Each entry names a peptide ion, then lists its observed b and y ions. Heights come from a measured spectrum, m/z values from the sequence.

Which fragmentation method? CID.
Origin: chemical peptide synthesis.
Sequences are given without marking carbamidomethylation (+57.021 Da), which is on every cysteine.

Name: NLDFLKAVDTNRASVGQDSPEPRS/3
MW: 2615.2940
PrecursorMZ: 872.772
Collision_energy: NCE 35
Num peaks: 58
262.1510 1 y2
343.1612 7 b3
359.2037 28 y3
366.2080 1 b6 2+
394.1827 1 y7 2+
451.2607 1 b8 2+
458.2120 1 y8 2+
486.7227 1 y9 2+
488.2463 1 y4
490.2296 8 b4
559.2980 2 b10 2+
585.2991 6 y5
603.3137 9 b5
615.2914 1 y12 2+
616.3195 1 b11 2+
672.3311 76 y6
693.3420 2 y13 2+
694.3701 2 b12 2+
729.8886 1 b13 2+
731.4086 2 b6
750.3635 3 y14 2+
773.4046 1 b14 2+
787.3581 4 y7
800.8873 79 y15 2+
802.4457 27 b7
822.9388 3 b15 2+
851.4496 1 b16 2+
858.4008 10 y16 2+
901.5142 5 b8
907.9350 34 y17 2+
915.4166 4 y8
915.4789 4 b17 2+
943.4536 100 y18 2+
972.9923 39 b18 2+
1007.5010 79 y19 2+
1016.5084 25 b19 2+
1016.5411 25 b9
1064.0431 36 y20 2+
1065.0347 14 b20 2+
1071.5065 3 y10
1117.5887 1 b10
1129.5560 49 b21 2+
1137.5773 27 y21 2+
1158.5386 3 y11
1178.0824 1 b22 2+
1195.0907 41 y22 2+
1229.5757 3 y12
1231.6317 1 b11
1251.6328 1 y23 2+
1256.1329 1 b23 2+
1385.6768 1 y13
1387.7328 1 b12
1458.7699 1 b13
1499.7197 1 y14
1545.8020 1 b14
1600.7673 1 y15
1644.8704 1 b15
1701.8918 1 b16

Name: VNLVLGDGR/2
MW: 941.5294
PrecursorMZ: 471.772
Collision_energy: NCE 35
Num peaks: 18
175.1190 1 y1
214.1186 32 b2
232.1404 10 y2
308.6743 1 y6 2+
327.2027 43 b3
347.1674 7 y3
365.2163 2 y7 2+
404.1888 84 y4
422.2378 2 y8 2+
426.2711 48 b4
517.2729 100 y5
539.3552 46 b5
596.3766 4 b6
616.3413 54 y6
711.4036 6 b7
729.4254 42 y7
768.4250 1 b8
843.4683 3 y8

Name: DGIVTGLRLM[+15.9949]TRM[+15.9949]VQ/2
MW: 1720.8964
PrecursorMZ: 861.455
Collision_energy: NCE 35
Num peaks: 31
246.1448 1 y2
286.1397 1 b3
385.2082 1 b4
393.1802 1 y3
455.7279 1 y7 2+
486.2558 1 b5
533.7784 1 y8 2+
543.2773 1 b6
549.2814 1 y4
587.3184 1 b11 2+
590.3205 1 y9 2+
650.3290 1 y5
656.3614 1 b7
665.3690 4 b12 2+
669.3550 2 y11 2+
738.8867 3 b13 2+
775.4313 3 y13 2+
788.4209 23 b14 2+
803.9420 100 y14 2+
812.4625 4 b8
910.4485 2 y7
925.5466 2 b9
1066.5496 1 y8
1072.5819 2 b10
1173.6296 1 b11
1179.6337 1 y9
1329.7307 1 b12
1337.7028 1 y11
1436.7712 1 y12
1476.7661 1 b13
1575.8346 1 b14